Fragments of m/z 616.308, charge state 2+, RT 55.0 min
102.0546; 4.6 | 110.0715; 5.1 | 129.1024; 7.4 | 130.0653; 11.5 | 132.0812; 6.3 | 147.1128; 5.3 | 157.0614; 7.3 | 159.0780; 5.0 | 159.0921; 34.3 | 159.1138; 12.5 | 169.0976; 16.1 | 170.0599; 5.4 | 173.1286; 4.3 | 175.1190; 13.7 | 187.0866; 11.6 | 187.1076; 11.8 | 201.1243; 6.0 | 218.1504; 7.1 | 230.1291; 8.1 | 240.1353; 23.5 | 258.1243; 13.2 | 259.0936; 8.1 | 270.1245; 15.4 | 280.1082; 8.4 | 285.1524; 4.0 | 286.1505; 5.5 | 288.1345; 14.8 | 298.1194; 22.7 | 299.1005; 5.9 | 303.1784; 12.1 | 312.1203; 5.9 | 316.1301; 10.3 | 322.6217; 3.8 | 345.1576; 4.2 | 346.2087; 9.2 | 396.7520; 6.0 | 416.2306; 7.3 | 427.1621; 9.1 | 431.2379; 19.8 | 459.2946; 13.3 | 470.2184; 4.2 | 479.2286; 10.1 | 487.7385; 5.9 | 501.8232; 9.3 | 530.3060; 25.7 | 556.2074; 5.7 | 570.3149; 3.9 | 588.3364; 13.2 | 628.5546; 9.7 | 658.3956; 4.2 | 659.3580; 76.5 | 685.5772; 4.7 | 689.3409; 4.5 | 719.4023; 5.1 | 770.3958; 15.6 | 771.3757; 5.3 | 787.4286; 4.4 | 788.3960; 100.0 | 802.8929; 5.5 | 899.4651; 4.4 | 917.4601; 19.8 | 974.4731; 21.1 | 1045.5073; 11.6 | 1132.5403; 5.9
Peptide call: VSAWEEVQQR
Confidence: 99%
Next best: none
Calculated mass: 1230.5993 Da
Explained intensity: 48%
Bond coverage: 8 of 9
Protein match: Brefeldin A-inhibited guanine nucleotide-exchange protein 1 (ARFGEF1, Q9Y6D6)
Position in protein: 1744-1753
Species: Homo sapiens
Order not shown by the fragments: none
Marked peaks:
- 788.3960: y6
- 159.0921: imm W
- 530.3060: y4
- 240.1353: b3-H2O
- 974.4731: y7
- 431.2379: y3
- 169.0976: b2-H2O
- 175.1190: y1
- 258.1243: int(AW)
- 159.1138: a2
- 303.1784: y2
- 187.1076: b2
- 1045.5073: y8
- 479.2286: y7-NH3++
- 230.1291: int(AW-CO)
- 259.0936: int(EE)
- 487.7385: y7++
- 1132.5403: y9
- 286.1505: y2-NH3
- 159.0780: int(SA)
- 102.0546: imm E
- 345.1576: int(SAW)
Probable second peptide in the scan: EWEEAELQAK [z=2] - y1 147.1128, y2 218.1504, b2 316.1301, y3 346.2087, y4 459.2946, y5 588.3364, y8 917.4601

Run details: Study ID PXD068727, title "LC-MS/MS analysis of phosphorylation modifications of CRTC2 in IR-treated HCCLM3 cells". The sample comes from Homo sapiens. Conditions of this sample: strain: HCCLM3; material: cells; treatment: ionizing irradiation; extract: CRTC2 pull-down, tryptic digest. Proteins were subjected to digestion with trypsin. The fragmentation method was HCD, and the measurements were made on Orbitrap Eclipse.